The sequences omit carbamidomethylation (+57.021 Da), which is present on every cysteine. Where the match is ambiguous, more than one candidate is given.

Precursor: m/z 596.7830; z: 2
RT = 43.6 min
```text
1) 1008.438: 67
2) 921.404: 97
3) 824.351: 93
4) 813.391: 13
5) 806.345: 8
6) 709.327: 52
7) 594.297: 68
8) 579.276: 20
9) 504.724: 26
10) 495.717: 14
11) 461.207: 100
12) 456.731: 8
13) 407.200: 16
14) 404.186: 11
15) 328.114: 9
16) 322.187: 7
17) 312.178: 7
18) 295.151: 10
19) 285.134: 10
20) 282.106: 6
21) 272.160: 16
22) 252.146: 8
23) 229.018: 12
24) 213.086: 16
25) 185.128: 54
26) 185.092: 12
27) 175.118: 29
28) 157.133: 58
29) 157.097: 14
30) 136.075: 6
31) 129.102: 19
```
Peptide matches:
- ALSPDDGTNFR | 99%
Modifications: none | Error: -0.5 ppm | Bonds covered: 7 of 10 | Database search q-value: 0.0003 | Protein: UDP-N-acetylglucosamine--peptide N-acetylglucosaminyltransferase 110 kDa subunit (OGT, O15294) | Protein positions: 592-602 | Observed mass: 1191.551 Da | Peptide ends: one end was not made by the enzyme
Labelled peaks: 461.21 -> y8^2+ | 921.40 -> y8 | 824.35 -> y7 | 594.30 -> y5 | 1008.44 -> y9 | 157.13 -> a2 | 185.13 -> b2 | 709.33 -> y6 | 175.12 -> y1 | 504.72 -> y9^2+ | 272.16 -> b3 | 213.09 -> PD internal | 157.10 -> SP-CO internal | 495.72 -> y9-H2O^2+ | 185.09 -> SP internal | 328.11 -> PDD internal | 806.35 -> y7-H2O | 322.19 -> y2

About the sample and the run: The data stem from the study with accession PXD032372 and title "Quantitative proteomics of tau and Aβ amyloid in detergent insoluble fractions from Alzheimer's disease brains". Sampled organism(s): Homo sapiens. Recorded for this sample: material: frontal cortex; clinical group: Alzheimer's disease. Proteins were proteolysed with trypsin. How were the spectra acquired? On Orbitrap Eclipse, using HCD.